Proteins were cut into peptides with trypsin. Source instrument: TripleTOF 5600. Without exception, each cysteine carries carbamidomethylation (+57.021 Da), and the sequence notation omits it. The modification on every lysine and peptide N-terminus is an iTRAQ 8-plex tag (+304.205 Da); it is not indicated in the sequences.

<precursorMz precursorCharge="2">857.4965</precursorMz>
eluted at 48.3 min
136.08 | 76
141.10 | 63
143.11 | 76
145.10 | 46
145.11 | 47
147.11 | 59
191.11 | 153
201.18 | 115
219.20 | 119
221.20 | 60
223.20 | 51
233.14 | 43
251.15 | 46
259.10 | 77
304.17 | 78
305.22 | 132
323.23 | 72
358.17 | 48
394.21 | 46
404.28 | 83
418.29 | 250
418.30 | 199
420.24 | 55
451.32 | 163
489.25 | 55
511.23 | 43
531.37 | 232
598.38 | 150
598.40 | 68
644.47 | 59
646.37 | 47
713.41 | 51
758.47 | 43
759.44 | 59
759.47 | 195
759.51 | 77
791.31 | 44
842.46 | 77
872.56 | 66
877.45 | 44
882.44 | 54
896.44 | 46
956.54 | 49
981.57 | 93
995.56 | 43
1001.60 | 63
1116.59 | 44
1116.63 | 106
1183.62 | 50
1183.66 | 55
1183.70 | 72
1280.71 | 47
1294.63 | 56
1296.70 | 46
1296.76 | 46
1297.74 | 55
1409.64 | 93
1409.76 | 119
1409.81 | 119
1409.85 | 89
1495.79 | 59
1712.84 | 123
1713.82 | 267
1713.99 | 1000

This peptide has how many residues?
9 amino acid residues.

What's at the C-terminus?
K, that is, lysine.

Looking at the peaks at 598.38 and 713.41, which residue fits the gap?
Gap: 115.03 | Match: aspartate (D) | Residue mass: 115.03

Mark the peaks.
531.37 (b2), 418.30 (b1), 451.32 (y1), 598.38 (y2), 1116.63 (b7), 759.51 (b4), 842.46 (y4), 644.47 (b3), 1183.66 (y7), 713.41 (y3), 1296.76 (y8)

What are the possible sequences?
* LILDIEDFK - very strong, 99%